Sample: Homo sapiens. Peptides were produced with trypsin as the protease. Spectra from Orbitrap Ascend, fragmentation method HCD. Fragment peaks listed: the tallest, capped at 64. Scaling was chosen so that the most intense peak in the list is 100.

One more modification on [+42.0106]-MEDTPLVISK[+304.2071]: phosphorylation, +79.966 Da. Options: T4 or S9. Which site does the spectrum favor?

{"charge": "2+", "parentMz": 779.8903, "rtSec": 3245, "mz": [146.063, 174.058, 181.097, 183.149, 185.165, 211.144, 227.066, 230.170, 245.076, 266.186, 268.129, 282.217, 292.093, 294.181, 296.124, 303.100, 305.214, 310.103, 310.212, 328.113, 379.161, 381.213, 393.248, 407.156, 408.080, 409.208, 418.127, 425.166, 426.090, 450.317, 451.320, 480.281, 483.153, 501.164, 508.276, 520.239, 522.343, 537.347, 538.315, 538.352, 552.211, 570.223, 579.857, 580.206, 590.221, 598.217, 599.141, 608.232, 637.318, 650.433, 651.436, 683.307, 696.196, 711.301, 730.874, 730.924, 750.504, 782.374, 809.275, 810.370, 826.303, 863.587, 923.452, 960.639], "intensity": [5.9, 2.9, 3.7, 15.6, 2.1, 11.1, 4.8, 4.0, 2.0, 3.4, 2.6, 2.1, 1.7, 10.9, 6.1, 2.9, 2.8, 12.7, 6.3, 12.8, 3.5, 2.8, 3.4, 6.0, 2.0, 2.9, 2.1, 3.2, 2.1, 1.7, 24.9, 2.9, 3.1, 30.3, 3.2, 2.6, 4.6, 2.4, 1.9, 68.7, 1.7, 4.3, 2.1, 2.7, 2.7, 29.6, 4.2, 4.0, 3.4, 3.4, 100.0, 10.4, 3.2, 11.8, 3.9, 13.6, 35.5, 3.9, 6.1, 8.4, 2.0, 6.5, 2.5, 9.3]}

The ion evidence from y2 at 538.352, y3 at 651.436 and y4 at 750.504 matches a modified T4 and not a modification on S9. The site turns out to be T4: [+42.0106]-MEDT[+79.9663]PLVISK[+304.2071].

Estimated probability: 0.99
Peak assignments:
  451.320 y1 +K[+304.2071]
  538.352 y2 +S
  651.436 y3 +I
  750.504 y4 +V
  863.587 y5 +L
  960.639 y6 +P
  174.058 b1 +[+42.0106]-M
  303.100 b2 +E
  418.127 b3 +D
  599.141 b4 +T[+79.9663]
  696.196 b5 +P
  809.275 b6 +L
  522.343 y7-H3PO4²⁺
  579.857 y8-H3PO4²⁺
  501.164 b4-H3PO4
  598.217 b5-H3PO4
  711.301 b6-H3PO4
  810.370 b7-H3PO4
  923.452 b8-H3PO4
  146.063 a1
  183.149 int(PL-CO)
  211.144 int(PL)
  227.066 int(ED-H2O)
  245.076 int(ED)
  310.212 int(PLV)
  408.080 int(EDT[+79.9663]-H2O)
  426.090 int(EDT[+79.9663])
  305.214 intact tag